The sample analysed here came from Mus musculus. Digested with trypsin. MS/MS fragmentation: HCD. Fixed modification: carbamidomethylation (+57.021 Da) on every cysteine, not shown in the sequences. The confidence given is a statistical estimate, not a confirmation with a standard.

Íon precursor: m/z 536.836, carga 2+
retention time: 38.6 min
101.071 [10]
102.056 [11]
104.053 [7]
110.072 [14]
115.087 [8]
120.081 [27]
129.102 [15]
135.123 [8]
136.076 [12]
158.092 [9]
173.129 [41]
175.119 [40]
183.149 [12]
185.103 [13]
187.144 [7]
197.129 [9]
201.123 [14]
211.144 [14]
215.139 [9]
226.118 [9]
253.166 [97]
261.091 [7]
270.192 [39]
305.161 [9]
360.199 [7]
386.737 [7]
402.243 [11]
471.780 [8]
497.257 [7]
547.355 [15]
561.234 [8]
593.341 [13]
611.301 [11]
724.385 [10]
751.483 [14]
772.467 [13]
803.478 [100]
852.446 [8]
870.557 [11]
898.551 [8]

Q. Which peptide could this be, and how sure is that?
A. IRPILSAFR
Match confidence: near certain, 99%

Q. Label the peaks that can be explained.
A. F immonium at 120.081, y1-NH3 at 158.092, int(LS-CO) at 173.129, y1 at 175.119, int(PI-CO) at 183.149, int(LS) at 201.123, int(PI) at 211.144, b2-NH3 at 253.166, b2 at 270.192, y2-NH3 at 305.161, y7²⁺ at 402.243, y8-NH3²⁺ at 471.780, y5 at 593.341, b7 at 751.483, y7 at 803.478, a8 at 870.557, b8 at 898.551

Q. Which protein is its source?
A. Lysyl oxidase homolog 2 (Loxl2, P58022), residues 191 to 199.